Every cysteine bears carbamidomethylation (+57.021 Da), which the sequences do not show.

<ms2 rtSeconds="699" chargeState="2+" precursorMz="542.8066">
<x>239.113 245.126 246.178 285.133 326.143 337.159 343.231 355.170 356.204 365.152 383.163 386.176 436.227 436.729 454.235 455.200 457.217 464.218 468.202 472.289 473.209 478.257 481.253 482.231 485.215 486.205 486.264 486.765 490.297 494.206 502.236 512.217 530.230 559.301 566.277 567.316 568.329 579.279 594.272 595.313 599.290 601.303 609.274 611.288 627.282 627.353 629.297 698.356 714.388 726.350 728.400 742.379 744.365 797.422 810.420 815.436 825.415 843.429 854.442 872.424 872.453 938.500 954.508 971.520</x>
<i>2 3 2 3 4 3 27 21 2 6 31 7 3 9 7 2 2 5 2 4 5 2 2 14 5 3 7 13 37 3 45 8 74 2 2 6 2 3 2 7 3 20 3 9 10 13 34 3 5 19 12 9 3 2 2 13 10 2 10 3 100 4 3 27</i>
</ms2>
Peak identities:
mz,ion
246.178,y2
343.231,y3
490.297,y4
627.353,y5
728.400,y6
815.436,y7
872.453,y8
436.729,y8^2
971.520,y9
486.264,y9^2
595.313,b6
742.379,b7
938.500,b9
472.289,y4-H2O
797.422,y7-H2O
854.442,y8-H2O
567.316,a6
714.388,a7
239.113,internal TH
245.126,internal FP
285.133,internal HF
326.143,internal STH
383.163,internal GSTH
386.176,internal THF
473.209,internal STHF
481.253,internal HFPV
Top candidate: IVGSTHFPVK
P(correct): 99%
Mods: none
Molecular formula: C51H81N13O13
Monoisotopic mass: 1083.6077 Da
Precursor error: -8.3 ppm
Share of listed intensity explained: 50%
Backbone bonds with an ion: 9 of 9
Observed mass: 1083.599 Da

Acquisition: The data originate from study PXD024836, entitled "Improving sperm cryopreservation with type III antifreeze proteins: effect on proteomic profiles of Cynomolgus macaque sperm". The sample: organism: Macaca fascicularis; material: sperm. Proteolysis: trypsin. Analysis was carried out on timsTOF Pro.